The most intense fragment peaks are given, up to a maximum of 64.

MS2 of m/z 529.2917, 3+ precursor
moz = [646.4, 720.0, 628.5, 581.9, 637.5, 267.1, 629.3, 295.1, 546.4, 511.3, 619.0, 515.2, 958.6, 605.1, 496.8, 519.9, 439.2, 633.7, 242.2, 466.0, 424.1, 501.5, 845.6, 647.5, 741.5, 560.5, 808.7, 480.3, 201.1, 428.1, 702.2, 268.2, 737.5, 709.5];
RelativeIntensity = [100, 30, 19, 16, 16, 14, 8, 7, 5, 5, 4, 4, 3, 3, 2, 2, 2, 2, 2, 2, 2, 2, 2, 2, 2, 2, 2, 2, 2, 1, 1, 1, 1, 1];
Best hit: FFEAVDK[Label:13C(6)15N(2)]LVTWSK[Label:13C(6)15N(2)] [0.99]
Elemental formula: C64[13C]12H112N12[15N]4O20
Calculated mass: 1584.8523 Da
Error: +0.6 ppm
Bonds covered: 9 of 12
Taxon: Staphylococcus aureus
Observed mass: 1584.853 Da
Matched peaks:
| m/z | ion |
|---|---|
| 242.2 | y2 |
| 267.1 | a2 |
| 295.1 | b2 |
| 424.1 | b3 |
| 439.2 | y7++ |
| 496.8 | y8++ |
| 511.3 | y4-H2O |
| 546.4 | y9++ |
| 581.9 | y10++ |
| 628.5 | y5 |
| 637.5 | y11-H2O++ |
| 646.4 | y11++ |
| 720.0 | y12++ |
| 741.5 | y6 |
| 845.6 | b7 |
| 958.6 | b8 |

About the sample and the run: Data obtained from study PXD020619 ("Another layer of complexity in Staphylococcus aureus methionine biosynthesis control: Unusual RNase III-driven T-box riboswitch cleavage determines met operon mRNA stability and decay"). Biological source: Staphylococcus aureus subsp. aureus str. Newman. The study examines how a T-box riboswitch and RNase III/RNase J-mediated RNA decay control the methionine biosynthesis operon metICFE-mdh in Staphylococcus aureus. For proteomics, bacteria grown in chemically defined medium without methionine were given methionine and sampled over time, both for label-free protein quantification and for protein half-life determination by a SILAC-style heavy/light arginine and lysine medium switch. Recorded for this sample: strain: Newman; material: cells; medium: chemically defined medium without methionine; treatment: methionine addition after methionine deprivation; dose: 10 mM methionine. The proteins were cleaved with trypsin. Fragments were measured at unit resolution, so match them within 0.5 m/z.